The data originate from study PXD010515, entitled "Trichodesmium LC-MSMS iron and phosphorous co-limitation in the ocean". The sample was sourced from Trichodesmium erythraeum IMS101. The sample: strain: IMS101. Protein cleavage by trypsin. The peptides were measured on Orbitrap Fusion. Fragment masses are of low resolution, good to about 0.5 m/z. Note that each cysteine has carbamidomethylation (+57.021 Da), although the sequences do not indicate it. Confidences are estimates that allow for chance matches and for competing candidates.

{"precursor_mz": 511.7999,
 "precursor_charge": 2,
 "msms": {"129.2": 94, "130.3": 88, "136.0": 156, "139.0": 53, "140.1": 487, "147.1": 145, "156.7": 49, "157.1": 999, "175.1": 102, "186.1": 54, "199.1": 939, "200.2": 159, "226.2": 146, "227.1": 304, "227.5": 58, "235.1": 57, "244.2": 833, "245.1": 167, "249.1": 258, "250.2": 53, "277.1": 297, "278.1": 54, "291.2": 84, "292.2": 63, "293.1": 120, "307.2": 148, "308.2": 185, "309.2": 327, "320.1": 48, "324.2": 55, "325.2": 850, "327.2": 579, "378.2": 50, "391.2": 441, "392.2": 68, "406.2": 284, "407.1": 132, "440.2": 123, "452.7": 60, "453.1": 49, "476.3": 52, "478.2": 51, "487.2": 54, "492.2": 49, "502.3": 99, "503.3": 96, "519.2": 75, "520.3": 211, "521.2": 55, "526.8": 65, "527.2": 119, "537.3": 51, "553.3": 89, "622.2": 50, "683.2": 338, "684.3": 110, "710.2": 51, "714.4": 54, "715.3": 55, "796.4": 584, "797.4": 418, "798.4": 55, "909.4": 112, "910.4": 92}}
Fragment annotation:
| m/z | ion |
|---|---|
| 129.2 | y1-H2O |
| 136.0 | imm. Y |
| 147.1 | y1 |
| 199.1 | a2 |
| 226.2 | y2-H2O |
| 227.1 | b2 |
| 244.2 | y2 |
| 391.2 | y3 |
| 392.2 | y3 isotope |
| 502.3 | y4-H2O |
| 520.3 | y4 |
| 521.2 | y4 isotope |
| 683.2 | y5 |
| 684.3 | y5 isotope |
| 796.4 | y6 |
| 909.4 | y7 |
Proposed sequence: LLLYEFPK
Match probability: 99%
Molecular formula: C52H79N9O12 | Calculated mass: 1021.5848 Da | Matched intensity: 38% | Backbone bonds with an ion: 7 of 7 | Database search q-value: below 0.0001 | Protein: UPF0182 protein Tery_4385 (Tery_4385, Q10WK0) | Protein positions: 753-760 | Protein's organism: Trichodesmium erythraeum | Measured neutral mass: 1021.585 Da | Residues the ladder does not order: none